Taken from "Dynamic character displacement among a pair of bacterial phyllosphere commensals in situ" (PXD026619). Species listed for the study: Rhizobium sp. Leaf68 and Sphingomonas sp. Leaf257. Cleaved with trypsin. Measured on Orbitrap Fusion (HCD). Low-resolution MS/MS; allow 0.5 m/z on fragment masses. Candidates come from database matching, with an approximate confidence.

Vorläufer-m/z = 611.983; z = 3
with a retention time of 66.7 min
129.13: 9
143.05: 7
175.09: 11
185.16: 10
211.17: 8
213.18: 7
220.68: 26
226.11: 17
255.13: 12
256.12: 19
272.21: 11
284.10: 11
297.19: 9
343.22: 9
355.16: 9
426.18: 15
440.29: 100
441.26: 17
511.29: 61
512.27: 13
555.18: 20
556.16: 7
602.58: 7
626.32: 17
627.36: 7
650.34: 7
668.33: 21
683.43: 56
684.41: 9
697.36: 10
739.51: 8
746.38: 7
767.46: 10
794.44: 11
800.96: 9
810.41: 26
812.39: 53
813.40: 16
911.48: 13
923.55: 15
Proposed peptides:
- AALPQAEELVEGDAPAPR [0.99]
Mods: none | Bonds covered: 11 of 17 | Source protein: DEAD/DEAH box helicase (N4G62_11315, A0ABU5LRQ4) | Protein positions: 425-442 | Observed mass: 1832.927 Da | Residues whose order the peaks leave open: L3-E8
Peak assignments:
| m/z | ion |
|---|---|
| 175.09 | y1+ |
| 272.21 | y2+ |
| 343.22 | y3+ |
| 440.29 | y4+ |
| 220.68 | y4++ |
| 511.29 | y5+ |
| 626.32 | y6+ |
| 683.43 | y7+ |
| 812.39 | y8+ |
| 911.48 | y9+ |
| 143.05 | b2+ |
| 810.41 | b8+ |
| 923.55 | b9+ |
| 746.38 | b15++ |
| 255.13 | y2-NH3+ |
| 794.44 | y8-H2O+ |
| 668.33 | y13-H2O++ |
| 256.12 | b3+ or y5++ |
| 441.26 | y4+ isotope |
| 512.27 | y5+ isotope |
| 627.36 | y6+ isotope |
| 684.41 | y7+ isotope |
| 813.40 | y8+ isotope |